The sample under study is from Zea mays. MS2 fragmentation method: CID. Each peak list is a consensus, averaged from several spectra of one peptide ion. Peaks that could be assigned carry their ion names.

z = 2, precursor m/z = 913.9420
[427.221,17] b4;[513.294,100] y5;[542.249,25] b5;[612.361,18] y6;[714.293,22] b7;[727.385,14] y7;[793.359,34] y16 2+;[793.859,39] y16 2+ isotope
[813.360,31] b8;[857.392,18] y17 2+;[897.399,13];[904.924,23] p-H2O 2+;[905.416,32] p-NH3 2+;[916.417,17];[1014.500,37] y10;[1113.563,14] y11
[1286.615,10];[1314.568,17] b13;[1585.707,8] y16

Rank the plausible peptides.
1. LQGQDGDVTGEDVPATPK (confidence 0.99)

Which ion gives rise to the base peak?
Ion: y5. m/z: 513.294. Corresponds to the last 5 residues (PATPK), charge 1+.

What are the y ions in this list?
y5, y6, y7, y10, y11, y16 and y17.

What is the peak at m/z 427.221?
You are looking at b4 at m/z 427.221, which corresponds to the first 4 residues (LQGQ), charge 1+.